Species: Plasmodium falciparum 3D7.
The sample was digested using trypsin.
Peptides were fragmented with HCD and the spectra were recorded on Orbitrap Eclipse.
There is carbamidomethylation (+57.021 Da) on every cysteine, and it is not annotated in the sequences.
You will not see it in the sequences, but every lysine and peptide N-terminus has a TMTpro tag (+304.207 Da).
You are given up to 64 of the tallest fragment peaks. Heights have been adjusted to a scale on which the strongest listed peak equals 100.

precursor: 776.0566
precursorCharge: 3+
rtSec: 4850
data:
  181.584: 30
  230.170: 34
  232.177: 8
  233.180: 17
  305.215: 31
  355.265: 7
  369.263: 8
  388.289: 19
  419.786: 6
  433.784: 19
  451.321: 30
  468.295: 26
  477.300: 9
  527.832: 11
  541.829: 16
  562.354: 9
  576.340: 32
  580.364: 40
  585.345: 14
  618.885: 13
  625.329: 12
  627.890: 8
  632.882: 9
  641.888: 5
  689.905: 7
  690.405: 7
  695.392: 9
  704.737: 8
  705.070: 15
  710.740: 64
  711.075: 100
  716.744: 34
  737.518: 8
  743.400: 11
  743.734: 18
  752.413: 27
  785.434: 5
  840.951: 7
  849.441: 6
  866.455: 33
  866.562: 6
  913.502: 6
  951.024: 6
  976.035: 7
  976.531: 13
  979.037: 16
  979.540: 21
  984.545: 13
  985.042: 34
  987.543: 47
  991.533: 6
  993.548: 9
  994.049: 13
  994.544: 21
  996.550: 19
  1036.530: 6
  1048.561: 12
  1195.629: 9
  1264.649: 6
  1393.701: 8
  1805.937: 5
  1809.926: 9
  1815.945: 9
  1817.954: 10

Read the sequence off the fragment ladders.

Since the precursor at m/z 776.0566 has charge 3+, its neutral mass is 2325.148 Da.

Beginning at water plus a proton (19.018), read the y ions from the C-terminus:
y1 451.321: +432.303 = K(+304.21)
y2 580.364: +129.043 = E
y3 695.392: +115.028 = D
y4 752.413: +57.021 = G
y5 866.455: +114.042 = N
y6 979.540: +113.085 = L/I
From the last y ion up to MH+: 1346.62 = an unread stretch

b ladder from the N-terminus, baseline proton = 1.007:
b1 737.518: +736.511 = K(+304.21) with the terminal +304.21
b2 866.562: +129.044 = E

Joining the ladders at b 866.562 and y 979.540: 481.06 = an unread stretch

These singly charged ions give only part of the sequence: KE<481.06>LNGDEK. Mass does not tell L from I, so L stands for either.

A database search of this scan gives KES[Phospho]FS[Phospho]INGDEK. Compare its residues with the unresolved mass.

Gap 481.06 -> S[Phospho]FS[Phospho] (481.065)
Calculated mass 2325.148 Da; observed 2325.148 Da.

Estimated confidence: 0.99
Matched peaks: 580.364 -> y2, 866.455 -> y5, 305.215 -> cleaved tag, 451.321 -> y1, 752.413 -> y4, 468.295 -> b3-H3PO4^2, 979.540 -> y6, 433.784 -> b2^2, 743.734 -> precursor-H3PO4^3 13C, 541.829 -> b4-H3PO4^2, 625.329 -> b5-H3PO4^2, 1048.561 -> y7-H3PO4, 743.400 -> precursor-H3PO4^3, 695.392 -> y3, 562.354 -> y2-H2O, 1195.629 -> y8-H3PO4, 737.518 -> b1, 369.263 -> b1^2, 866.562 -> b2